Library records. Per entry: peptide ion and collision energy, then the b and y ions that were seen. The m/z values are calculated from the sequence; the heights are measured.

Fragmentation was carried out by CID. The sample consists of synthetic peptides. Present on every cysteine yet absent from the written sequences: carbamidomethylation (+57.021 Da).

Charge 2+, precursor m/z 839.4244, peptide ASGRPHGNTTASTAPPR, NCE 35
369.224 23 y(3)
372.199 47 b(4)
440.262 9 y(4)
451.241 4 y(9)++
508.262 8 y(10)++
525.757 6 b(11)++
541.309 10 y(5)
605.302 3 y(12)++
606.311 7 b(6)
619.797 2 b(13)++
628.341 9 y(6)
653.829 14 y(13)++
663.332 3 b(7)
699.378 7 y(7)
752.369 18 b(16)++
777.375 6 b(8)
800.426 16 y(8)
803.906 4 y(16)++
901.474 13 y(9)
979.470 1 b(10)
1015.517 14 y(10)
1050.508 9 b(11)
1072.538 30 y(11)
1137.540 8 b(12)
1209.597 11 y(12)
1238.587 4 b(13)
1306.650 100 y(13)
1309.624 88 b(14)
1503.730 1 b(16)

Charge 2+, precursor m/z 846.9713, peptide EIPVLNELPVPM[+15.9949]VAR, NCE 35
243.134 1 b(2)
246.156 1 y(2)
340.187 1 b(3)
345.224 1 y(3)
393.221 1 y(7)++
439.255 2 b(4)
449.763 1 y(8)++
492.260 1 y(4)
514.284 1 y(9)++
552.339 3 b(5)
571.305 1 y(10)++
589.313 37 y(5)
627.847 1 y(11)++
666.382 10 b(6)
677.382 1 y(12)++
688.381 1 y(6)
725.908 100 y(13)++
782.450 1 y(14)++
785.434 66 y(7)
795.425 7 b(7)
898.518 14 y(8)
908.509 24 b(8)
1005.562 1 b(9)
1027.560 6 y(9)
1104.630 20 b(10)
1141.603 12 y(10)
1201.683 1 b(11)
1254.688 5 y(11)
1348.718 1 b(12)
1353.756 1 y(12)
1447.786 1 b(13)
1450.809 2 y(13)
1518.824 1 b(14)

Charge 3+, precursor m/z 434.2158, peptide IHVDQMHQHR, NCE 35
126.079 1 b(2)++
156.593 1 y(2)++
175.119 3 y(1)
233.126 1 b(4)++
251.150 19 b(2)
289.151 2 y(4)++
297.156 1 b(5)++
312.178 2 y(2)
350.219 3 b(3)
354.672 1 y(5)++
362.676 1 b(6)++
418.701 10 y(6)++
440.236 4 y(3)
465.246 4 b(4)
476.214 8 y(7)++
495.235 2 b(8)++
525.749 100 y(8)++
563.764 3 b(9)++
577.295 3 y(4)
593.304 1 b(5)
594.278 12 y(9)++
708.336 1 y(5)
724.345 1 b(6)
836.394 1 y(6)
861.404 1 b(7)
951.421 1 y(7)
989.462 1 b(8)

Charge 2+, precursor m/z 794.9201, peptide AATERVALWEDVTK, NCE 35
244.129 3 b(3)
248.160 10 y(2)
347.229 20 y(3)
350.193 1 b(7)++
373.172 3 b(4)
462.256 23 y(4)
499.775 9 b(9)++
529.273 13 b(5)
564.296 9 b(10)++
591.298 18 y(5)
608.838 21 y(10)++
628.341 8 b(6)
671.344 6 b(12)++
673.359 33 y(11)++
699.378 29 b(7)
721.867 18 b(13)++
723.883 11 y(12)++
759.402 14 y(13)++
777.378 100 y(6)
812.462 45 b(8)
890.462 13 y(7)
961.499 11 y(8)
998.542 41 b(9)
1060.567 11 y(9)
1127.584 40 b(10)
1216.668 4 y(10)
1242.611 79 b(11)
1341.680 50 b(12)
1345.711 4 y(11)
1442.727 18 b(13)
1446.759 2 y(12)

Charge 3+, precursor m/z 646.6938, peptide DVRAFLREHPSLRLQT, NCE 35
186.106 1 b(3)++
215.103 4 b(2)
248.124 3 y(2)
259.158 1 y(4)++
295.158 1 b(5)++
351.700 1 b(6)++
359.216 2 y(6)++
361.208 5 y(3)
371.204 10 b(3)
407.743 28 y(7)++
429.751 18 b(7)++
442.241 6 b(4)
476.272 6 y(8)++
494.272 29 b(8)++
517.309 10 y(4)
540.793 31 y(9)++
562.802 54 b(9)++
589.309 33 b(5)
611.328 21 b(10)++
630.393 16 y(5)
654.844 4 b(11)++
675.386 8 y(11)++
702.393 17 b(6)
711.386 21 b(12)++
717.425 22 y(6)
748.920 20 y(12)++
789.437 11 b(13)++
814.478 100 y(7)
845.979 19 b(14)++
858.494 7 b(7)
862.489 5 y(14)++
910.008 18 b(15)++
912.024 2 y(15)++
951.537 38 y(8)
987.537 4 b(8)
1080.580 10 y(9)
1124.596 1 b(9)

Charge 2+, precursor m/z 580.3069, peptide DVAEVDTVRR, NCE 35
175.119 8 y(1)
215.103 7 b(2)
286.140 6 b(3)
323.685 3 y(5)++
331.220 2 y(2)
373.219 23 y(6)++
415.182 17 b(4)
430.288 2 y(3)
437.741 6 y(7)++
473.259 15 y(8)++
493.251 1 b(9)++
514.251 12 b(5)
522.793 100 y(9)++
531.336 42 y(4)
629.278 15 b(6)
646.363 4 y(5)
730.325 1 b(7)
745.432 3 y(6)
829.394 1 b(8)
874.474 1 y(7)
945.511 1 y(8)
985.495 12 b(9)